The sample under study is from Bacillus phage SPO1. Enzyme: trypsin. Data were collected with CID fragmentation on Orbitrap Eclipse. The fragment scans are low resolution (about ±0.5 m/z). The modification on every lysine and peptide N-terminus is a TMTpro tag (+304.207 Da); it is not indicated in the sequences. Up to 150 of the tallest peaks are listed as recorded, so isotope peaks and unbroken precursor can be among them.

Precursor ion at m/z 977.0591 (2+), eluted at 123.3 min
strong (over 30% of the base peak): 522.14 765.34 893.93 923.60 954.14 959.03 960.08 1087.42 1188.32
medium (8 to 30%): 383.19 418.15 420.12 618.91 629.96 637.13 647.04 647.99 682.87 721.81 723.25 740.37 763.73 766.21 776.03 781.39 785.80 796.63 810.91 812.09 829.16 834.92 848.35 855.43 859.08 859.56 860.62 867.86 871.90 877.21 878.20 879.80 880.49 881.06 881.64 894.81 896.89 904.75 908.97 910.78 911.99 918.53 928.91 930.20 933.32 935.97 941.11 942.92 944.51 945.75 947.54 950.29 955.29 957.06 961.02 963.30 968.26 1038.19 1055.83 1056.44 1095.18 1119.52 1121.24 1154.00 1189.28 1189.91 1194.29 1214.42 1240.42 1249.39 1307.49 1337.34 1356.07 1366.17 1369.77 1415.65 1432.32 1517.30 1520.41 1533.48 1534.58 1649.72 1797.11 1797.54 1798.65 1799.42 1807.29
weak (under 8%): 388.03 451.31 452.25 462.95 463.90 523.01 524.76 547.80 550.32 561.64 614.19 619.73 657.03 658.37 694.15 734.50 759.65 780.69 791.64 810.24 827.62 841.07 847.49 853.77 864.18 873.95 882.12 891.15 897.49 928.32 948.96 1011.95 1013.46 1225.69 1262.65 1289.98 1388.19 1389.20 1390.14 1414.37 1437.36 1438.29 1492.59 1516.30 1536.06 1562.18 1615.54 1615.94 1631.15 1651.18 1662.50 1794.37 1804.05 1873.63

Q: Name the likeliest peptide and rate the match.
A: DQVIVTIDGADAK
Estimated confidence: high, 98%

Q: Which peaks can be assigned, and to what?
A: 420.12 -> b1; 451.31 -> y1; 522.14 -> y2; 523.01 -> y2 isotope; 547.80 -> y8^2+; 637.13 -> y3; 765.34 -> y5; 766.21 -> y5 isotope; 859.56 -> b5; 860.62 -> b5 isotope; 880.49 -> y6; 968.26 -> p-H2O^2+; 1056.44 -> b7-NH3; 1188.32 -> b8; 1189.28 -> b8 isotope